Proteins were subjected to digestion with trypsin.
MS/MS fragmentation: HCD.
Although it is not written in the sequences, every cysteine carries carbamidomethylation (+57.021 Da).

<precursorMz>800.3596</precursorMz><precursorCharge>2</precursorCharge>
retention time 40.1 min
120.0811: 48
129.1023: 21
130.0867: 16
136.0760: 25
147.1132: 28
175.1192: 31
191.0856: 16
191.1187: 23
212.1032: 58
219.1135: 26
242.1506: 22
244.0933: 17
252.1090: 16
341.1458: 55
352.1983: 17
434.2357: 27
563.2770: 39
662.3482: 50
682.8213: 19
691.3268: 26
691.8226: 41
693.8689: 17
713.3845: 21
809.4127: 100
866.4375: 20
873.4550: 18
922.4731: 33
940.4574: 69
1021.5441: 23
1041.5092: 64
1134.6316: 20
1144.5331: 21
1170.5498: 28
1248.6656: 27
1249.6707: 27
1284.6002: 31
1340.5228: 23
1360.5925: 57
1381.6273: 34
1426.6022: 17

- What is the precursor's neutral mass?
  It is 1598.705 Da, since (m/z − 1.00728) × 2 gives that value.

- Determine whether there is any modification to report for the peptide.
  No, none to report.

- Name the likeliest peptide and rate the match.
  MSPNETMFVESTAR 99%

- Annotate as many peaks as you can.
  175.12 (y1 +R), 434.24 (y4 +STA), 563.28 (y5 +E), 662.35 (y6 +V), 809.41 (y7 +F), 940.46 (y8 +M), 1041.51 (y9 +T), 1170.55 (y10 +E), 1284.60 (y11 +N), 1381.63 (y12 +P), 691.33 (y12^2), 682.82 (y12-NH3^2), 191.09 (a2), 212.10 (internal PN), 244.09 (internal NE), 341.15 (internal PNE), 120.08 (imm(F)), 691.82 (y12^2 isotope)

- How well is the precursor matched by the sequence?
  Since the calculated m/z is 800.3607, the error works out to -1.4 ppm.